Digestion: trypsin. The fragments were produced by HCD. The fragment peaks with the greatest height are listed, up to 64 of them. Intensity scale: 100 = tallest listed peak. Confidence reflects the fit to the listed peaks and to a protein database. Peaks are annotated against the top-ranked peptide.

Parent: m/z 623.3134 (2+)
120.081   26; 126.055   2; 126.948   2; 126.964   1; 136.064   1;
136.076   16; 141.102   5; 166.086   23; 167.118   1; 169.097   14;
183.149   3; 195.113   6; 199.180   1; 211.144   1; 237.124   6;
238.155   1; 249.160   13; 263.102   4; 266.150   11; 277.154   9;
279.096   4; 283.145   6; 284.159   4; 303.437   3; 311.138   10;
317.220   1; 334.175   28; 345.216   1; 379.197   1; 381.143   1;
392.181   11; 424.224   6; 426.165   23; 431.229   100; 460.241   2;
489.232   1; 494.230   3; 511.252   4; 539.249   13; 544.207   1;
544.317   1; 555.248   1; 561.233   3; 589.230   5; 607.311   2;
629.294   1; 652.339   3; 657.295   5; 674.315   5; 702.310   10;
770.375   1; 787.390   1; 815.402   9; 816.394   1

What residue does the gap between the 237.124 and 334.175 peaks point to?
Gap of 97.051 observed, consistent with residue mass 97.053 for proline (P).

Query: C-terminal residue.
Phenylalanine (F).

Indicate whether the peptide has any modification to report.
No modifications to list.

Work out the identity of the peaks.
[(166.086, "y(1)"), (237.124, "y(2)"), (334.175, "y(3)"), (431.229, "y(4)"), (544.317, "y(5)"), (277.154, "b(2)"), (392.181, "b(3)"), (539.249, "b(4)"), (702.310, "b(5)"), (815.402, "b(6)"), (249.160, "a(2)"), (511.252, "a(4)"), (674.315, "a(5)"), (141.102, "PA-CO internal"), (167.118, "PP-CO internal"), (169.097, "PA internal"), (183.149, "LP-CO internal"), (195.113, "PP internal"), (211.144, "LP internal"), (263.102, "DF internal"), (266.150, "PPA internal"), (279.096, "YD internal"), (283.145, "FY-CO internal"), (311.138, "FY internal"), (424.224, "FYL internal"), (426.165, "YDF internal"), (589.230, "YDFY internal"), (120.081, "Imm-F"), (136.076, "Imm-Y")]

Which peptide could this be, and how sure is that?
IYDFYLPPAF (confidence 0.99)

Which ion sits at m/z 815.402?
The peak at m/z 815.402 is b(6): the first 6 residues (IYDFYL), charge 1+.